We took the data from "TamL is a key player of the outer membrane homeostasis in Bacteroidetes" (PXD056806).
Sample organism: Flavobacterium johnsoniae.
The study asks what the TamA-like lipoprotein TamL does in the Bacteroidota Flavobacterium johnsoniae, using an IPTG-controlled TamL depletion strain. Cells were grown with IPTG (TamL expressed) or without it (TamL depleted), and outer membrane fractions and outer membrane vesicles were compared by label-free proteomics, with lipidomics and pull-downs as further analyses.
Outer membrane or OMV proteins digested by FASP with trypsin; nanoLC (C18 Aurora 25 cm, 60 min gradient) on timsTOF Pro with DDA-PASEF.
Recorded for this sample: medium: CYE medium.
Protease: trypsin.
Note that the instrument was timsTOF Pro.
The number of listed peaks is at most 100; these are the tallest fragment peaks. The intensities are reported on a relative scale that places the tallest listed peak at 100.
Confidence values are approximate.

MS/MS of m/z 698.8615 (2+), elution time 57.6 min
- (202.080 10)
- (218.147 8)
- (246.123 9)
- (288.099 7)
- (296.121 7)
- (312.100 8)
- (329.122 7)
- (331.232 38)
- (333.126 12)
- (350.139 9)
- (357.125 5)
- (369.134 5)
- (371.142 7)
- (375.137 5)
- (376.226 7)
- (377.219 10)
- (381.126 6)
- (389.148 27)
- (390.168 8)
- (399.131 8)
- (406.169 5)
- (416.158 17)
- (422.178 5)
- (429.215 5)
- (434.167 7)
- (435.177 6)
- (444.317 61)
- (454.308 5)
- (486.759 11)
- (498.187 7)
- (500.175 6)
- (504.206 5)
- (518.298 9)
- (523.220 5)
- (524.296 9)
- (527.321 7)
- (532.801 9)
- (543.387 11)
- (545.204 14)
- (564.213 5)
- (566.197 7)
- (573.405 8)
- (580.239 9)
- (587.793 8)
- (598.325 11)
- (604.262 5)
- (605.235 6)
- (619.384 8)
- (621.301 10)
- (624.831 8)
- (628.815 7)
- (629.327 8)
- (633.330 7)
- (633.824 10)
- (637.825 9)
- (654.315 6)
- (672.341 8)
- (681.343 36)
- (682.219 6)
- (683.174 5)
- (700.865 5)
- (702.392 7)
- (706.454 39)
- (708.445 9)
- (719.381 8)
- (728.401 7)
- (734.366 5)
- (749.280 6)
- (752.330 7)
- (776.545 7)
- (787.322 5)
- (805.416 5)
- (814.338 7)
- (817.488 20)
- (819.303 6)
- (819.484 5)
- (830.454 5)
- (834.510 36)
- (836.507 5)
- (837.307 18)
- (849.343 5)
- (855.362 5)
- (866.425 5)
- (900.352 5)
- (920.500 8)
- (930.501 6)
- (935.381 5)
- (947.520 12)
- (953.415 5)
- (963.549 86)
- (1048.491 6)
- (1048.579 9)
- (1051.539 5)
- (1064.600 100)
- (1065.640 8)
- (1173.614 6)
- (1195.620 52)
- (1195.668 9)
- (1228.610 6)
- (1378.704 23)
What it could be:
* SNMTEQYVLLAK [99%]
Modified residues: none | Elemental formula: C61H101N15O20S | Calculated monoisotopic mass: 1395.7068 Da
Assignments: 202.08 -> b(2)+, 218.15 -> y(2)+, 331.23 -> y(3)+, 333.13 -> b(3)+, 416.16 -> b(4)-H2O+, 434.17 -> b(4)+, 444.32 -> y(4)+, 524.30 -> y(9)-NH3++, 532.80 -> y(9)++, 543.39 -> y(5)+, 545.20 -> b(5)-H2O+, 598.33 -> y(10)++, 706.45 -> y(6)+, 817.49 -> y(7)-NH3+, 834.51 -> y(7)+, 837.31 -> b(7)-NH3+, 935.38 -> b(8)-H2O+, 953.42 -> b(8)+, 963.55 -> y(8)+, 1048.49 -> b(9)-H2O+, 1064.60 -> y(9)+, 1195.62 -> y(10)+